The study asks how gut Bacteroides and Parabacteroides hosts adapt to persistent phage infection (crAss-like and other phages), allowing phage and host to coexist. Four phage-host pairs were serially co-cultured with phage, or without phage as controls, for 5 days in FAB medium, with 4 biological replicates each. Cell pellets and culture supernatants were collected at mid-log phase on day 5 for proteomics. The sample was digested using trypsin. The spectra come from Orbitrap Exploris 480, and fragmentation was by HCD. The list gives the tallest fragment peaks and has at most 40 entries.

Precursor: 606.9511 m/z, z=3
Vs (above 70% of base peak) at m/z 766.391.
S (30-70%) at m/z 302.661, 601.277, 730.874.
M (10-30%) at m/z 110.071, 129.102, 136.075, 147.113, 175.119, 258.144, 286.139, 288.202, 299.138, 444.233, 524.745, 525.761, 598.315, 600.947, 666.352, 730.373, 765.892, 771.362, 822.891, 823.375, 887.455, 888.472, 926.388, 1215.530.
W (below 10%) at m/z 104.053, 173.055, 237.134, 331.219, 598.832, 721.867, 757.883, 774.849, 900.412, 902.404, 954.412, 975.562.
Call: NREEIEMPTDSRGER, probability 0.90
Mods: none
Formula: C71H119N25O29S
Calculated monoisotopic mass: 1817.8326 Da
Error: -0.6 ppm
Explained intensity: 31%
Cleavages seen: 5 of 14
Neutral mass: 1817.831 Da
Order taken from the database: N1-R2, E3-E6, P8-D10, S11-E14
Peak assignments: immonium M 104.053 | y(1) 175.119 | y(5)²⁺ 302.661 | y(9)²⁺ 524.745 | precursor-H2O³⁺ 600.947 | precursor-NH3³⁺ 601.277 | b(6) 771.362 | y(13)²⁺ 774.849 | y(8)-NH3 900.412 | b(7) 902.404 | b(10) 1215.530